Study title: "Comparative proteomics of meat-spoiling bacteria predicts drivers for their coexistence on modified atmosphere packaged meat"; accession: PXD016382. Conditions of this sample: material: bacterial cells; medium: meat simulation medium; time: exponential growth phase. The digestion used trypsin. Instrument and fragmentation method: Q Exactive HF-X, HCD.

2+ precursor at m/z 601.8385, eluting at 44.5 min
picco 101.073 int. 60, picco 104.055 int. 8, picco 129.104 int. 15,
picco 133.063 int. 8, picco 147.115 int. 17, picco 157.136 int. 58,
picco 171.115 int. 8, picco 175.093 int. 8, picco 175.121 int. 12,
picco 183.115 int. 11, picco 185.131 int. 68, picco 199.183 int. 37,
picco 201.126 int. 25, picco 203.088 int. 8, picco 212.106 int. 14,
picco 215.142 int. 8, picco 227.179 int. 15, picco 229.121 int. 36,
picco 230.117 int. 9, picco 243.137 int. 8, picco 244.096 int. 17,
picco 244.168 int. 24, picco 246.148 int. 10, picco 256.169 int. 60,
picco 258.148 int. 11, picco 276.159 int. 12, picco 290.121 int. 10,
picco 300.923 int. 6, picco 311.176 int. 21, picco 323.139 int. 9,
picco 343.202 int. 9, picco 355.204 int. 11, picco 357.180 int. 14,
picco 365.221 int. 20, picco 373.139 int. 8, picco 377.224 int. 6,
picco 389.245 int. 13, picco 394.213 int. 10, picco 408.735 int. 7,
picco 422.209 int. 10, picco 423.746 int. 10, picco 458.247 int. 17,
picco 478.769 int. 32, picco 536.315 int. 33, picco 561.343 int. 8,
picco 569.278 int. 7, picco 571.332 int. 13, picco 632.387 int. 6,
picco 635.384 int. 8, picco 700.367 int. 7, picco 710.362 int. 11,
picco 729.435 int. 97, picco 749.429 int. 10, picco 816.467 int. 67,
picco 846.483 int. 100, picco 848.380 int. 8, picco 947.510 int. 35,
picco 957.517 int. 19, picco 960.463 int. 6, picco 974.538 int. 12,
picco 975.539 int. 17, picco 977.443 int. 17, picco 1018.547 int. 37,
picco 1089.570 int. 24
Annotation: 147.12 (y1+), 276.16 (y2+), 389.25 (y3+), 536.32 (y4+), 635.38 (y5+), 749.43 (y6+), 846.48 (y7+), 423.75 (y7++), 974.54 (y8+), 1089.57 (y9+), 229.12 (b2+), 357.18 (b3+), 129.10 (y1-H2O+), 258.15 (y2-H2O+), 957.52 (y8-NH3+), 478.77 (y8-H2O++), 201.13 (a2+), 311.18 (internal PNV), 458.25 (internal PNVF), 571.33 (internal PNVFI), 101.07 (imm. Q)
Sequence: IDQPNVFIEK - good
Modifications: none
Monoisotopic mass: 1201.6343 Da
Backbone bonds with an ion: 9 of 9
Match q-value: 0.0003
Observed mass: 1201.662 Da